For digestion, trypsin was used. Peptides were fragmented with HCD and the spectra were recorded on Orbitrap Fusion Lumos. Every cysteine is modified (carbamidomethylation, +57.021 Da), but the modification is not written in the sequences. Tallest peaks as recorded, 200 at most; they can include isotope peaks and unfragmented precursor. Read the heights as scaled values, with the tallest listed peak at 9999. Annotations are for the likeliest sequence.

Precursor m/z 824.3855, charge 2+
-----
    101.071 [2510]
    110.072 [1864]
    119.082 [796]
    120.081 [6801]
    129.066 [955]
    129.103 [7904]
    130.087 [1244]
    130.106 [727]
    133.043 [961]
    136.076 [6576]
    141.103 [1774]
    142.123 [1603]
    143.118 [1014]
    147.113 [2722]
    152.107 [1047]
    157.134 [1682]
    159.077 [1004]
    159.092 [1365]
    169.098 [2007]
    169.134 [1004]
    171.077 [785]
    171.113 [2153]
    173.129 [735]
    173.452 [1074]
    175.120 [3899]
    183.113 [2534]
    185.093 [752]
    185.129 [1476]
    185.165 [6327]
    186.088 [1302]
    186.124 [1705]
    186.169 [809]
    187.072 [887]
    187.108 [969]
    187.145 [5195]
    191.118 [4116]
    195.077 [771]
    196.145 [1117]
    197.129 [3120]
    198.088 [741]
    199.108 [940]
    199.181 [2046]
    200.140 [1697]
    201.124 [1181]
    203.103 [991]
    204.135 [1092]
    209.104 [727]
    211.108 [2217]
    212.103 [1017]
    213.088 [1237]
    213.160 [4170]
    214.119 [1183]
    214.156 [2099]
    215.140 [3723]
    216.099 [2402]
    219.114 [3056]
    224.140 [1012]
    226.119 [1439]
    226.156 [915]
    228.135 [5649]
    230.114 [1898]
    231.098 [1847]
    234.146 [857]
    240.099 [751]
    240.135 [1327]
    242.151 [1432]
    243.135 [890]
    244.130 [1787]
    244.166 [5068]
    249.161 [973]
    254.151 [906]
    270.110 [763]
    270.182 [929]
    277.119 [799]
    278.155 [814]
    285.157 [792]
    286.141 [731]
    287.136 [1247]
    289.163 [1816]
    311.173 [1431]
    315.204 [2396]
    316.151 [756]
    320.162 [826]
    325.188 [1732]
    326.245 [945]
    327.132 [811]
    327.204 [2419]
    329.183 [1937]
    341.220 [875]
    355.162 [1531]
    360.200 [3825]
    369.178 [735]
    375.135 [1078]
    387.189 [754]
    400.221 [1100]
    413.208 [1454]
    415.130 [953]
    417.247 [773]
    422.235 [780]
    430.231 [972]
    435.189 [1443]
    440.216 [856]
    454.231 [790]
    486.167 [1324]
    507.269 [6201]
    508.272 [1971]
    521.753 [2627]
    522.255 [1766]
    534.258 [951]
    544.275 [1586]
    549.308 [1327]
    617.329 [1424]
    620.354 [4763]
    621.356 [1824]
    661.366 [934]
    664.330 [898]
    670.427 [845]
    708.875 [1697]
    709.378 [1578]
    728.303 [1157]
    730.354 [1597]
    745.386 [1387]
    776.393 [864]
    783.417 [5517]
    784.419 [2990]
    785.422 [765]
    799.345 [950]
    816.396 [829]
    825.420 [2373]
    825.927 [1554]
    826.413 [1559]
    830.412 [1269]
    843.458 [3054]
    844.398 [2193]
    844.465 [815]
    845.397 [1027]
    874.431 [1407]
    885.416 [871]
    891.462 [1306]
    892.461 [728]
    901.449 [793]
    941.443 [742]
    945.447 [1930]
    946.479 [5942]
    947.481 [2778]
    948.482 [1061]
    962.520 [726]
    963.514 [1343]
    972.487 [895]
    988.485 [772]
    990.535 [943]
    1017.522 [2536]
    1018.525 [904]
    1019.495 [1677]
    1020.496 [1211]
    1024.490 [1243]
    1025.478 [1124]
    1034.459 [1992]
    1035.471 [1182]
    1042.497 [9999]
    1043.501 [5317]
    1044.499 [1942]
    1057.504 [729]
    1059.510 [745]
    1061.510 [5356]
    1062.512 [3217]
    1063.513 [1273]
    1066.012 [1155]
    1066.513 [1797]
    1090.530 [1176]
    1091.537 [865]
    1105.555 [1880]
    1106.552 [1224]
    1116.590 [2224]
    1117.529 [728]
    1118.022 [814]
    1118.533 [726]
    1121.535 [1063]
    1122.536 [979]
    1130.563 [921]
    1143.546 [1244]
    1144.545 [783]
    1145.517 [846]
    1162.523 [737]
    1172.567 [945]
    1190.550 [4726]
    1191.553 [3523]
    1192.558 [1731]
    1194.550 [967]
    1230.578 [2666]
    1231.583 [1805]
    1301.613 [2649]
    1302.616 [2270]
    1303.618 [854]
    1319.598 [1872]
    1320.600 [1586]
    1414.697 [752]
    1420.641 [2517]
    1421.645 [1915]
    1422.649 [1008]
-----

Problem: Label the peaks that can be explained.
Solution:
  120.081 immonium F
  136.076 immonium Y
  175.120 y1
  200.140 a2
  211.108 b2-NH3
  228.135 b2
  289.163 y2
  311.173 b3-H2O
  329.183 b3
  360.200 y3
  440.216 b4-H2O
  507.269 y4
  508.272 y4 M+1
  620.354 y5
  621.356 y5 M+1
  783.417 y6
  784.419 y6 M+1
  785.422 y6 M+2
  946.479 y7
  947.481 y7 M+1
  948.482 y7 M+2
  1061.510 y8
  1062.512 y8 M+1
  1063.513 y8 M+2
  1190.550 y9
  1191.553 y9 M+1
  1192.558 y9 M+2
  1319.598 y10
  1320.600 y10 M+1
  1420.641 y11
  1421.645 y11 M+1
  1422.649 y11 M+2

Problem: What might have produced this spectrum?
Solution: LNTEEDYYLFANR
Match confidence: 99%

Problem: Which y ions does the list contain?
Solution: y1, y2, y3, y4, y5, y6, y7, y8, y9, y10 and y11.

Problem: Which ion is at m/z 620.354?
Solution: m/z 620.354 represents y5, namely the last 5 residues (LFANR), charge 1+.